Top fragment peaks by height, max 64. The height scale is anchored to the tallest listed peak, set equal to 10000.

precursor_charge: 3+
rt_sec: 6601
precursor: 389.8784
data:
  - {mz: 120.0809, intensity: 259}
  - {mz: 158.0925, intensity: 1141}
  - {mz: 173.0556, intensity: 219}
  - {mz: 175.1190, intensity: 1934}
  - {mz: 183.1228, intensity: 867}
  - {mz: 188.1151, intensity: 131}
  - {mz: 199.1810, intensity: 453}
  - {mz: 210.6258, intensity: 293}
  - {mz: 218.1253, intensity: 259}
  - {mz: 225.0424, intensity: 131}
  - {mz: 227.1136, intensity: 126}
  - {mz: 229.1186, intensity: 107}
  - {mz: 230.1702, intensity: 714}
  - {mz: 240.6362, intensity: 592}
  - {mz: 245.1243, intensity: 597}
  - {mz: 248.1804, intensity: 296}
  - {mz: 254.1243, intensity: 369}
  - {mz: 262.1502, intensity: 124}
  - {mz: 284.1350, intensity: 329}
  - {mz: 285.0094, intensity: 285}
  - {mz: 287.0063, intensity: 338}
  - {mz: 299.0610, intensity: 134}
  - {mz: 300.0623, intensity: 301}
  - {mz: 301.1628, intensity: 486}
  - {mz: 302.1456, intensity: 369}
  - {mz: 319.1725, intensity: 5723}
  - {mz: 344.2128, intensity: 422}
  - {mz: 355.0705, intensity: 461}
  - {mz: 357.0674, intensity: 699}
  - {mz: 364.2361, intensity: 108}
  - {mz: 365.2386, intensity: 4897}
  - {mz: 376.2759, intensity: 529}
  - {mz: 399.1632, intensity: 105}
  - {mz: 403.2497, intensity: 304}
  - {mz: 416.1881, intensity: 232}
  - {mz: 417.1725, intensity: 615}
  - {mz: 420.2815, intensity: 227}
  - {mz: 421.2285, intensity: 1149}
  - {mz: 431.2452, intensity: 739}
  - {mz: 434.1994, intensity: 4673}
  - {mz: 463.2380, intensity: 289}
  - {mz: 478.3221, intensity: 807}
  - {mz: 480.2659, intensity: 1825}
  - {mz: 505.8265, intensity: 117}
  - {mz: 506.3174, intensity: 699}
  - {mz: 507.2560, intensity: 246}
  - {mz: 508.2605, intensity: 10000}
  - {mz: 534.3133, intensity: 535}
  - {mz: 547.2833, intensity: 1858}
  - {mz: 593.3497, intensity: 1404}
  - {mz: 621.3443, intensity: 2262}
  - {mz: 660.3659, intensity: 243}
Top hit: [+229.1629]-DYLIDGSR
Chance of being right: 99%
Other candidates: none
Mods: a TMT 6/10/11-plex tag on the N-terminus
Precursor error: -0.1 ppm
Bonds covered: 6 of 7
Organism: Homo sapiens
Measured neutral mass: 1166.613 Da
Peak annotations:
y1-NH3: 158.0925
int DG: 173.0556
y1: 175.1190
int ID: 229.1186
tag ion: 230.1702
y2-NH3: 245.1243
y2: 262.1502
y3-H2O: 301.1628
y3-NH3: 302.1456
y3: 319.1725
y4-H2O: 416.1881
y4-NH3: 417.1725
y4: 434.1994
a2: 480.2659
b2: 508.2605
y5: 547.2833
a3: 593.3497
b3: 621.3443
y6: 660.3659

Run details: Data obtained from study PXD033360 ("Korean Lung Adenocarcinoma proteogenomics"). Derived from Homo sapiens. Experimental condition: material: lung tissue; clinical group: never-smoker lung adenocarcinoma without EGFR or ALK alteration; extract: tryptic peptides, high-pH reversed-phase fraction, global proteome; fraction: 10. Protein cleavage by trypsin. Run on Q Exactive, fragmented with HCD.